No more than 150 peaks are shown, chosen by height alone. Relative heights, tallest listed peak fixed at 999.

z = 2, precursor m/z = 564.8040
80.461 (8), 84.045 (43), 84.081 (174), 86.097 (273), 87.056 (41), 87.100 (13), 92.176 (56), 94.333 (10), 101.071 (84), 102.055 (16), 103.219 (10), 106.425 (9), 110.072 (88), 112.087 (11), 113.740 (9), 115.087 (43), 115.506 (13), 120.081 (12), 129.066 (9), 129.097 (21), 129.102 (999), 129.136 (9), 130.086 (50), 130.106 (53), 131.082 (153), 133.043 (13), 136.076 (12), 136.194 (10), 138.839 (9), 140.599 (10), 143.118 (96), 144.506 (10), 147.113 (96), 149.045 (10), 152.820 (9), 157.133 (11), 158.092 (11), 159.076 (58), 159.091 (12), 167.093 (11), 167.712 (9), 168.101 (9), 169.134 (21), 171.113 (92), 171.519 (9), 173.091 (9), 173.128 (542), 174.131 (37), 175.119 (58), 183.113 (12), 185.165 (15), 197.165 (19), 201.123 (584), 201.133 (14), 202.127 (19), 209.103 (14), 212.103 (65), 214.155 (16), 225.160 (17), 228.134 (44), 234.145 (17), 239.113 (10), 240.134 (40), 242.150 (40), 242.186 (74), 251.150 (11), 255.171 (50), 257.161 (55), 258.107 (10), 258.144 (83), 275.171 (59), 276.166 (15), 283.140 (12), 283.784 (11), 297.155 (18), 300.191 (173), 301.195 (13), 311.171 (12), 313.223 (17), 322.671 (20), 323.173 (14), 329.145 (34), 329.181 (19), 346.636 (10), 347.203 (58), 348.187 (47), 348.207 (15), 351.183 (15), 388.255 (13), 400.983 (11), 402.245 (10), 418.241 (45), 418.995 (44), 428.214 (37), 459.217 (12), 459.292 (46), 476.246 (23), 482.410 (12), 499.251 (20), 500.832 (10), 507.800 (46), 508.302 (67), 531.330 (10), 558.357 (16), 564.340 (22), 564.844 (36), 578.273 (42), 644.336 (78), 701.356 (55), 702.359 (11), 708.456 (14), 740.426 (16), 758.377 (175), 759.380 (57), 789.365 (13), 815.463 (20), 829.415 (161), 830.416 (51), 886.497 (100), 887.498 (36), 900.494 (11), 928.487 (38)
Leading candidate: SLVAGGPAQNSK, 99%
Mods: none; Formula: C47H81N15O17; Mass error: -0.0 ppm; Matched intensity: 63%; Protein: Tail-specific protease (prc, B6ELC6); Taxon: Aliivibrio salmonicida
Assignments: 84.045 is Imm-Q-17, 84.081 is Imm-K-17, 86.097 is Imm-L/I, 87.056 is Imm-N, 87.100 is Imm-L/I M+1, 101.071 is Imm-Q, 129.102 is y1-18, 130.086 is y1-17, 130.106 is y1-18 M+1, 147.113 is y1, 173.128 is a2, 174.131 is a2 M+1, 183.113 is b2-18, 201.123 is b2, 202.127 is b2 M+1, 212.103 is internal-GGP, 228.134 is internal-VAG, 234.145 is y2, 283.140 is internal-AGGP, 297.155 is internal-PAQ, 300.191 is b3, 301.195 is b3 M+1, 322.671 is y6(2+), 323.173 is y6(2+) M+1, 348.187 is y3, 351.183 is y7(2+), 459.217 is y4-17, 476.246 is y4, 644.336 is y6, 701.356 is y7, 702.359 is y7 M+1, 758.377 is y8, 759.380 is y8 M+1, 829.415 is y9, 830.416 is y9 M+1, 928.487 is y10
Probable co-eluting peptide: LKAEQVAIQK (2+, m/z 564.34): 242.186 is b2, 275.171 is y2, 313.223 is b3, 388.255 is y3, 459.292 is y4, 558.357 is y5, 740.426 is b7, 815.463 is y7, 886.497 is y8

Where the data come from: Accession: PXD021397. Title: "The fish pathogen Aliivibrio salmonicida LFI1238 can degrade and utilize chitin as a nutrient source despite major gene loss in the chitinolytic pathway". Sample origin: Aliivibrio salmonicida LFI1238. Digested with trypsin. Data were collected with HCD fragmentation on Q Exactive.